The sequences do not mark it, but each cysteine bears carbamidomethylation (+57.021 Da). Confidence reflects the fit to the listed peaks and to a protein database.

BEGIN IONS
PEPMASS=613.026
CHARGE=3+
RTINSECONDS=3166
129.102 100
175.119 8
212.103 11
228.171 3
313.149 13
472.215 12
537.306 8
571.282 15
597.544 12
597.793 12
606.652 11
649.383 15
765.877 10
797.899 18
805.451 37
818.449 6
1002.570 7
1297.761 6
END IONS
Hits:
1) VKPNTPVVAIDTNGKKR | high, 90%
Modifications: none; Share of listed intensity explained: 34%; Organism: Pseudomonas putida
Peaks accounted for:
175.119: y1
818.449: y7
1002.570: y9
1297.761: y12
649.383: y12^2+
805.451: y15^2+
537.306: y15^3+
228.171: b2
313.149: int PNT

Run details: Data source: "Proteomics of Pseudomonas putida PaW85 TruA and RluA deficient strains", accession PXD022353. Source species: Pseudomonas putida KT2440. Recorded for this sample: strain: PaW85 (KT2440 isogenic); material: whole cells; genotype: truA deletion; medium: M9 glucose + casamino acids; time: mid-log phase. Peptides were produced with trypsin as the protease. Acquisition was done on LTQ Orbitrap XL.